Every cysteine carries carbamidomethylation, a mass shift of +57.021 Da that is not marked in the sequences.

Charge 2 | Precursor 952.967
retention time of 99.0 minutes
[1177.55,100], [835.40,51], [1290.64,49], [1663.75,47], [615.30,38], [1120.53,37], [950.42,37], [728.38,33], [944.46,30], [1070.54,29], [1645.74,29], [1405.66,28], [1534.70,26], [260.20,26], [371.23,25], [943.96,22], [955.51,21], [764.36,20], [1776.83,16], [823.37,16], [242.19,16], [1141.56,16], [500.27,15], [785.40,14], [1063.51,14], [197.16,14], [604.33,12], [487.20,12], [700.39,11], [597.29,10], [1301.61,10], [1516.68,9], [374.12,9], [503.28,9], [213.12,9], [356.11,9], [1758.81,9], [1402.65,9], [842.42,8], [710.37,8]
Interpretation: KIEEDLGGLDACTNELK - confident
Chemical formula: C79H133N21O31S
Explained intensity: 97%
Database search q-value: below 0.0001
From protein: Superoxide dismutase [Fe] (sodB, O67470)
Protein positions: 104-120
Ion assignments: b(2) (242.19), y(2) (260.20), int(EED-H2O) (356.11), b(3) (371.23), int(EED) (374.12), int(IEED) (487.20), b(4) (500.27), y(4) (503.28), b(5)-H2O (597.29), y(5) (604.33), b(5) (615.30), a(6) (700.39), b(6)-H2O (710.37), b(6) (728.38), y(6) (764.36), b(7) (785.40), b(15)²⁺ (823.37), y(7) (835.40), b(8) (842.42), precursor-H2O²⁺ (943.96), precursor-NH3²⁺ (944.46), y(8) (950.42), b(9) (955.51), y(9) (1063.51), b(10) (1070.54), y(10) (1120.53), b(11) (1141.56), y(11) (1177.55), y(12) (1290.64), b(12) (1301.61), b(13) (1402.65), y(13) (1405.66), b(14) (1516.68), y(14) (1534.70), b(15) (1645.74), y(15) (1663.75), b(16) (1758.81), y(16) (1776.83)

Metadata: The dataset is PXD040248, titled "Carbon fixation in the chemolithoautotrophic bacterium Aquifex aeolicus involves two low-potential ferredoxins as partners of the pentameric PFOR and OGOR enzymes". Sampled organism(s): Aquifex aeolicus. Sample details: strain: VF5; material: cells; medium: SME mineral medium with thiosulfate under H2/CO2; time: late exponential phase; extract: total protein extract (5% SDS), S-Trap digestion. Proteins were proteolysed with trypsin. MS instrument: Q Exactive | fragmentation: HCD.